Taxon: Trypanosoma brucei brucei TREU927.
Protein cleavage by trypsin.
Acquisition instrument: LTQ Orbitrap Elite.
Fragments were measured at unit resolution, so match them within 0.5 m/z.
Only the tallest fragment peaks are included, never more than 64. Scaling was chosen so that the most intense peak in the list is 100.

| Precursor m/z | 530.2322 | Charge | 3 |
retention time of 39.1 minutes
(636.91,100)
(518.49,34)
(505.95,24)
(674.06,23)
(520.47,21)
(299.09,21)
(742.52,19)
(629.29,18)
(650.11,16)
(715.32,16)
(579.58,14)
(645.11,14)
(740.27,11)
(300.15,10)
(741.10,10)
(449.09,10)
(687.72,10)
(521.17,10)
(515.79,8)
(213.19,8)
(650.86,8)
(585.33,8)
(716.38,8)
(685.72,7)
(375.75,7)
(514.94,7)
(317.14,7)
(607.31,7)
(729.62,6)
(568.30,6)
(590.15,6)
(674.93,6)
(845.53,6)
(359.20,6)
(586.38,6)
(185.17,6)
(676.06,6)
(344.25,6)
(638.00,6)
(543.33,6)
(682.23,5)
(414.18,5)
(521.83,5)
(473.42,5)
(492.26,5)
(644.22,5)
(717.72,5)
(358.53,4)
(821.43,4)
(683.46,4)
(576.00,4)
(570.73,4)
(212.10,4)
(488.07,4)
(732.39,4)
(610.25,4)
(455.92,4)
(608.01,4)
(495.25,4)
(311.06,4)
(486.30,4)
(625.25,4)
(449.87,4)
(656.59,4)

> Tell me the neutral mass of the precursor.
In daltons, 1587.675, from (m/z − 1.00728) × 3.

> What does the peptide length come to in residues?
Residues: 13.

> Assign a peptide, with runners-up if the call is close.
1. HSHQMEFLFDPNS (99%)

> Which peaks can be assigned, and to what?
299.09 = y3-18, 317.14 = y3, 414.18 = y4-18, 449.09 = b7^2, 505.95 = b8^2, 579.58 = b9^2, 636.91 = b10^2, 742.52 = b12^2

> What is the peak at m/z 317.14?
The peak at m/z 317.14 is assigned to y3, which represents the last 3 residues (PNS), charge 1+.

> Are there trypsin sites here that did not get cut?
It has none.

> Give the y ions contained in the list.
y3.